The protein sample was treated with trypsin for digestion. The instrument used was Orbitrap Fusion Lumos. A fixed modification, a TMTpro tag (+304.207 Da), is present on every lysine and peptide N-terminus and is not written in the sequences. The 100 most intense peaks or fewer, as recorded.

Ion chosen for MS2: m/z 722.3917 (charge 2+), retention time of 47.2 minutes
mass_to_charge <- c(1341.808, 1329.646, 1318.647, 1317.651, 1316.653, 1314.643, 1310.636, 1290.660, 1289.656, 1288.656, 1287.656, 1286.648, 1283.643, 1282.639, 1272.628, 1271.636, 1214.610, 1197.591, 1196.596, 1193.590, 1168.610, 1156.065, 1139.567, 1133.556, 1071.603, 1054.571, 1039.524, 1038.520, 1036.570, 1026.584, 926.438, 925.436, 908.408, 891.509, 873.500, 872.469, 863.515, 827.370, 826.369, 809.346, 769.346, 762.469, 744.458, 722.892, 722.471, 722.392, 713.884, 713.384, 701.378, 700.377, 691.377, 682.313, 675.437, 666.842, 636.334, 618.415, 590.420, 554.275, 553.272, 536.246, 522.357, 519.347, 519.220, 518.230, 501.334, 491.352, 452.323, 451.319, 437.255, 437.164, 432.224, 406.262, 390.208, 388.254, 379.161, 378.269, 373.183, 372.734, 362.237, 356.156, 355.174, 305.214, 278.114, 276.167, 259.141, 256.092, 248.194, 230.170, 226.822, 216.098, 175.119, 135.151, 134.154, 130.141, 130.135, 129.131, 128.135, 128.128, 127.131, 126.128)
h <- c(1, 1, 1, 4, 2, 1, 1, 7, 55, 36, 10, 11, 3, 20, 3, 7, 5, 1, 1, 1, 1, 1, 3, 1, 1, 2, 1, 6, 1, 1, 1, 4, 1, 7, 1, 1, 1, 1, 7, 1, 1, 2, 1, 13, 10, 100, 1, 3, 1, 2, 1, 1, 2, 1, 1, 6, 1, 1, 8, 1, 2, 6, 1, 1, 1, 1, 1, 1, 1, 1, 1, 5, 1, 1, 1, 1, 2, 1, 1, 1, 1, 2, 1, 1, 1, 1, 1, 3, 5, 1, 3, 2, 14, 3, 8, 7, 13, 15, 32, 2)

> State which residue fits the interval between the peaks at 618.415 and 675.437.
Here the gap is 57.022, a match for glycine (G) with its residue mass of 57.021.

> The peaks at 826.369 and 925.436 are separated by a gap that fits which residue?
The gap comes to 99.067. The residue that fits is valine (V), residue mass 99.068.

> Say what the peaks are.
y1 at 175.119 | y2 at 276.167 | y3 at 390.208 | y4 at 553.272 | y5 at 682.313 | y6 at 769.346 | y7 at 826.369 | y8 at 925.436 | y9 at 1038.520 | b1 at 406.262 | b2 at 519.347 | b3 at 618.415 | b4 at 675.437 | b5 at 762.469 | b6 at 891.509 | b7 at 1054.571 | b8 at 1168.610 | y2-NH3 at 259.141 | y3-NH3 at 373.183 | y4-NH3 at 536.246 | y7-NH3 at 809.346 | y8-NH3 at 908.408 | b2-H2O at 501.334 | b5-H2O at 744.458 | b6-H2O at 873.500 | b7-H2O at 1036.570 | a1 at 378.269 | a2 at 491.352 | a3 at 590.420 | a6 at 863.515 | a7 at 1026.584 | precursor-H2O^2 at 713.384 | precursor^2 at 722.392 | internal YNT at 379.161 | internal GSEY at 437.164 | cleaved tag at 305.214 | tag reporter at 126.128 | tag reporter at 127.131 | tag reporter at 128.128 | tag reporter at 128.135 | tag reporter at 129.131 | tag reporter at 130.135 | tag reporter at 130.141 | tag reporter at 134.154 | tag reporter at 135.151 | y4 13C at 554.275 | precursor-H2O^2 13C at 713.884 | precursor^2 13C at 722.892 | y7 13C at 827.370 | y8 13C at 926.438 | y9 13C at 1039.524

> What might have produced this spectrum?
TLVGSEYNTR (prob. 99%)

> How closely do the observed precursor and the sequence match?
Theoretical m/z 722.3918; mass error -0.1 ppm.

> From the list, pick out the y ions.
y1, y2, y3, y4, y5, y6, y7, y8 and y9.